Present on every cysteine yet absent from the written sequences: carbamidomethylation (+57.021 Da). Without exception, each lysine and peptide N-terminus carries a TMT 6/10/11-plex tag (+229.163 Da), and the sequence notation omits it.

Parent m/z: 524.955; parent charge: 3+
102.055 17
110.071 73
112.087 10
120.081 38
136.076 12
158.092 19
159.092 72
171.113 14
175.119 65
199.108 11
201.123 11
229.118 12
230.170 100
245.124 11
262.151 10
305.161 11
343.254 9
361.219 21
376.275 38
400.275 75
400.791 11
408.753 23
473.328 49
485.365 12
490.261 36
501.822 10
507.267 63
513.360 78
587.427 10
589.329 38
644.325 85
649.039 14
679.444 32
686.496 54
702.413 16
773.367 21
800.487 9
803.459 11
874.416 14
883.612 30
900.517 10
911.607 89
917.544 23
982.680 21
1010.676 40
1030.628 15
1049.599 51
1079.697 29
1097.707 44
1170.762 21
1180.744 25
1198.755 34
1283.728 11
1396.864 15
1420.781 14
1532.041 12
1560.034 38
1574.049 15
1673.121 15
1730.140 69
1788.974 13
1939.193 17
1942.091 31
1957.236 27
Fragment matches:
mz,ion
230.170,tag ion
644.325,y5
513.360,b3
400.275,b2
110.071,immonium H
159.092,immonium W
175.119,y1
507.267,y4
120.081,immonium F
773.367,y6
158.092,y1-NH3
102.055,immonium E
874.416,y7
485.365,a3
305.161,y2-NH3
112.087,immonium R-NH3
800.487,b5
Best candidate: VALWTEHGQFR (confident, 99%)
Calculated mass: 1571.8412 Da
Explained intensity: 40%
Cleavages seen: 7 of 10
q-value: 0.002

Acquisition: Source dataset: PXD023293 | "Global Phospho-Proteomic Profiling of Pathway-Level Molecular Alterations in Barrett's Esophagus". The sample originates from Homo sapiens. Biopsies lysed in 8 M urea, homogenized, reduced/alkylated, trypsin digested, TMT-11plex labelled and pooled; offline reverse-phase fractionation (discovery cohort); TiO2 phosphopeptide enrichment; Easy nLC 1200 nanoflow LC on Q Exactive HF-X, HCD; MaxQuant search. Recorded for this sample: material: esophageal biopsy; multiplexed: Barrett's esophagus, paired adjacent normal and non-Barrett's control biopsies. The proteins had been digested by trypsin. The mass spectrometer used for acquisition was Q Exactive HF-X. Charge deconvolution was applied to those fragments whose charge was readable.